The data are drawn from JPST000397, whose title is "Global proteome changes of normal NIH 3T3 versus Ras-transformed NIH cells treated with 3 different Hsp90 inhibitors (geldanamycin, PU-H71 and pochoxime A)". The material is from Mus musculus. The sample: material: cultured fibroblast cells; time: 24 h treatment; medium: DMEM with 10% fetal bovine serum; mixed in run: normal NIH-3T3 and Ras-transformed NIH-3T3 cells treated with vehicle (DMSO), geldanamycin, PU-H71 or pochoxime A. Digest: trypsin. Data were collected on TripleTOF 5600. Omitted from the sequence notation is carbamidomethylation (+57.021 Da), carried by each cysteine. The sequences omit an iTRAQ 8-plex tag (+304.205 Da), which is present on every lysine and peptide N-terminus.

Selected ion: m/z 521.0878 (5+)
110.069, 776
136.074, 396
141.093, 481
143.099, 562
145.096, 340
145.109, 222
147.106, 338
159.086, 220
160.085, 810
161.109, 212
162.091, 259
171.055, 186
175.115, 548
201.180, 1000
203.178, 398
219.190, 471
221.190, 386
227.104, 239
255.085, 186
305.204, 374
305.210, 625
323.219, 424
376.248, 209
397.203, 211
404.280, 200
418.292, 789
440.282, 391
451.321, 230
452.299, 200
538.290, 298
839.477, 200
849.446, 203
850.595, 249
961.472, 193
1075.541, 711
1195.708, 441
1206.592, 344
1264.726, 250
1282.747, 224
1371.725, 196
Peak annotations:
mz,ion
175.115,y1 +R
849.446,y6
1075.541,y8 +PE
538.290,y8^2
1206.592,y9 +M
418.292,b1 +L
850.595,b2 +K
1195.708,b5 +TED
1282.747,b6 +S
961.472,y7-17
1264.726,b6-18
305.210,cleaved tag
Best candidate: LKTEDSLMPEEEFLRR (confidence 99%)
PTMs: only the fixed ones | Chemical formula: C100[13C]14H189N29[15N]2O35S | Mass error: -2.6 ppm | Intensity explained: 33% | Bonds covered: 8 of 15 | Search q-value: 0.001 | Protein: Splicing factor 3A subunit 1 (Sf3a1, Q8K4Z5) | Protein's organism: Mus musculus | Observed mass: 2600.403 Da | Order taken from the database: T3-D5, P9-E10, E11-R15